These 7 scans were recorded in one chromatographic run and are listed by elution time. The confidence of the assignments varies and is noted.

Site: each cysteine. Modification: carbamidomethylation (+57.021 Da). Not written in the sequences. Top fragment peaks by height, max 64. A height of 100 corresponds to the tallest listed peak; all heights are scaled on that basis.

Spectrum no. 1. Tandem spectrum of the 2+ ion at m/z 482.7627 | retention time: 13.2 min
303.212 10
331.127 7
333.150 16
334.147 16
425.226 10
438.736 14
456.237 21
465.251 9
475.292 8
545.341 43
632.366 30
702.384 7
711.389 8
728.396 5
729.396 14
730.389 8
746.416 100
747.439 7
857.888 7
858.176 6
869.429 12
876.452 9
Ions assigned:
- 303.212: y2
- 545.341: y4
- 632.366: y5
- 746.416: y6
- 333.150: b3
- 728.396: y6-H2O
- 729.396: y6-NH3
- 876.452: y7-NH3
- 438.736: y7-NH3²⁺
Best hit: AFNSELKR (high)
Monoisotopic mass: 963.5138 Da; Precursor error: -3.0 ppm; Explained intensity: 66%

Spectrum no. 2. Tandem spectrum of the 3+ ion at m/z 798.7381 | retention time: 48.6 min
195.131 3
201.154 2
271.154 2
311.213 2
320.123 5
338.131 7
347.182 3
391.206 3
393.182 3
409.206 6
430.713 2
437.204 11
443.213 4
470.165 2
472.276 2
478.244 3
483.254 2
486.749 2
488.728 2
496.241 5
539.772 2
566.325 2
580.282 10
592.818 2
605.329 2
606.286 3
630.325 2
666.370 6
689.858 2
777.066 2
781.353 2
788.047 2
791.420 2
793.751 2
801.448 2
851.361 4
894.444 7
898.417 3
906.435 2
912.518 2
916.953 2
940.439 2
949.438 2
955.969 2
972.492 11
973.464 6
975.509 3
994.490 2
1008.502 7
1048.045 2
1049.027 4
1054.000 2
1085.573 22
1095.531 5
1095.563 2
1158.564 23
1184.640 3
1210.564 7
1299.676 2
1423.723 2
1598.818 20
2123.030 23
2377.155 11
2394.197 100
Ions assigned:
- 666.370: y6
- 894.444: y9
- 1008.502: y10
- 1095.531: y11
- 1210.564: y12
- 972.492: b9
- 486.749: b9²⁺
- 1085.573: b10
- 1184.640: b11
- 592.818: b11²⁺
- 1299.676: b12
- 2123.030: b21
- 496.241: y10-NH3²⁺
- 347.182: b7-NH3²⁺
- 478.244: b9-NH3²⁺
- 906.435: b18-H2O²⁺
- 955.969: b19-H2O²⁺
- 2394.197: p
- 443.213: int. DLVD
Best hit: LANRPSAFDLVDSNGGNTVGHPR (fairly high)
Monoisotopic mass: 2393.1836 Da; Precursor error: +3.7 ppm; Explained intensity: 54%

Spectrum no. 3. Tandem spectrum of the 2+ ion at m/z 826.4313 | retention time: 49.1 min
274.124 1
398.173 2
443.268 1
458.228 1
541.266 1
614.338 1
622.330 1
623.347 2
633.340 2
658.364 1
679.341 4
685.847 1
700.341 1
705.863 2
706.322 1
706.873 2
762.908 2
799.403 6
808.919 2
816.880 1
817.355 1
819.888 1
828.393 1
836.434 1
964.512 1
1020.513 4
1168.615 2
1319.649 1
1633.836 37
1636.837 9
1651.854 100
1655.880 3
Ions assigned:
- 622.330: y6
- 679.341: y7
- 1020.513: y11
- 705.863: y14²⁺
- 458.228: y5-NH3
- 614.338: b5-H2O
- 799.403: b7-H2O
- 1651.854: p
Best hit: QLKDFGQGVGFGTAAR (fairly high)
Monoisotopic mass: 1650.8478 Da; Precursor error: +0.1 ppm; Explained intensity: 61%

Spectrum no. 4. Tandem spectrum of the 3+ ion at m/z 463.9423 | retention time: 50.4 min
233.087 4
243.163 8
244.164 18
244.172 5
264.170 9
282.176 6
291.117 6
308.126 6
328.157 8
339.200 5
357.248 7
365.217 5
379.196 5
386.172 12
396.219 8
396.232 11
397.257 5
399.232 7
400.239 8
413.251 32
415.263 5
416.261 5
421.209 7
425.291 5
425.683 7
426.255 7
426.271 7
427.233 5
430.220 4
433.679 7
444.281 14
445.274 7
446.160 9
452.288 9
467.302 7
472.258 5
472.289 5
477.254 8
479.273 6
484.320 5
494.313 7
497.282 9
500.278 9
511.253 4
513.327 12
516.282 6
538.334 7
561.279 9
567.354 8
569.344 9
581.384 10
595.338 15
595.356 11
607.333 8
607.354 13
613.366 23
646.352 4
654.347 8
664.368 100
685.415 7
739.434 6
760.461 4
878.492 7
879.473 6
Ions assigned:
- 244.164: y2
- 357.248: y3
- 396.232: y7²⁺
- 878.492: y8
- 399.232: b3
Best hit: LREISLGYTIPK (fairly high)
Monoisotopic mass: 1388.8028 Da; Precursor error: +1.7 ppm; Explained intensity: 8%

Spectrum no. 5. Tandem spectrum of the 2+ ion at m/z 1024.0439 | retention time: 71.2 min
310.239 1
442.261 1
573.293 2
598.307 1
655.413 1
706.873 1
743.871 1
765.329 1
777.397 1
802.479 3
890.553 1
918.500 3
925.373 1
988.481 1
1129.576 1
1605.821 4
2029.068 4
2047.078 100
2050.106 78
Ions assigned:
- 573.293: y5
- 1129.576: y10
- 1605.821: y14
- 442.261: b4
- 918.500: b8
- 2047.078: p
Best hit: NTILPEHITDLNIPVSDR (low)

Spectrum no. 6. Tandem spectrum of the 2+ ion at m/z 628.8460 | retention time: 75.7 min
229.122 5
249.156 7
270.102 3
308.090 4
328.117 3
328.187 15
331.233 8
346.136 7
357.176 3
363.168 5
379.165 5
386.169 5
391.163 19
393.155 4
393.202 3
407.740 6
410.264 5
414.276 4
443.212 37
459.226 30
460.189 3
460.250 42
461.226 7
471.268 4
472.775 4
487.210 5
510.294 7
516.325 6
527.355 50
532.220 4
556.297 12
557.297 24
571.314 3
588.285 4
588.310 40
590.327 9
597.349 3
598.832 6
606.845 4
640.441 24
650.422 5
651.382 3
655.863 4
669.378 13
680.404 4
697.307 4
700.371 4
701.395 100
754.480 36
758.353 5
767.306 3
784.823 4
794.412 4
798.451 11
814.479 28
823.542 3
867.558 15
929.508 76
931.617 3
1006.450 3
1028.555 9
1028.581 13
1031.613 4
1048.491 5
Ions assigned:
- 460.250: y4
- 588.310: y5
- 701.395: y6
- 814.479: y7
- 407.740: y7²⁺
- 929.508: y8
- 1028.581: y9
- 229.122: b2
- 328.187: b3
- 443.212: b4
- 556.297: b5
- 669.378: b6
- 651.382: b6-H2O
Best hit: DLVDILQGEVR (high)
Monoisotopic mass: 1255.6772 Da; Precursor error: +0.2 ppm; Explained intensity: 49%

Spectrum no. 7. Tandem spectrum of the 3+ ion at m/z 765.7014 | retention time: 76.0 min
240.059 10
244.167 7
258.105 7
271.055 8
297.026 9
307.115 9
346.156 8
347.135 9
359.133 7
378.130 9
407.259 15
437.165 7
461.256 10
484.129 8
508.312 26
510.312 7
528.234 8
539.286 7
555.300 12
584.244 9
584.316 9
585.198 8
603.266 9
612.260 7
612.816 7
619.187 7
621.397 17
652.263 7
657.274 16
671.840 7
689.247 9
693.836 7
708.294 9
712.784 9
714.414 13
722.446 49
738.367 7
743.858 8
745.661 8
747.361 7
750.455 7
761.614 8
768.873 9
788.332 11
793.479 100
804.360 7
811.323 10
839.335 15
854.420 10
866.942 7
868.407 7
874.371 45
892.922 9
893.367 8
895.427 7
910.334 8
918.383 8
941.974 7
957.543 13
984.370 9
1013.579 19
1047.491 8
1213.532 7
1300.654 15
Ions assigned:
- 407.259: y3
- 508.312: y4
- 621.397: y5
- 722.446: y6
- 793.479: y7
- 1013.579: y9
- 657.274: b6
- 804.360: b7
- 555.300: y10-H2O²⁺
- 584.316: y11-NH3²⁺
- 612.816: y12-NH3²⁺
- 868.407: y16-H2O²⁺
- 1047.491: y19-NH3²⁺
- 874.371: b8-NH3
Best hit: AINENDFSYGGNGYATLTLFK (fairly high)
Monoisotopic mass: 2294.0855 Da; Precursor error: -1.4 ppm; Explained intensity: 44%

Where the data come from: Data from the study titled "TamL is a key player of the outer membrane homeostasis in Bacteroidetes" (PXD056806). The sample was prepared from Flavobacterium johnsoniae. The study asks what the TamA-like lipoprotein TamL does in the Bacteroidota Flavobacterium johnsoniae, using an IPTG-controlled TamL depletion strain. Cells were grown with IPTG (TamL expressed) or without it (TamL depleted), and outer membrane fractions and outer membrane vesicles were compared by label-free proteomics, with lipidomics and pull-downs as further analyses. Sample conditions: medium: CYE medium. The peptides come from proteins digested with trypsin. MS/MS acquired on timsTOF Pro.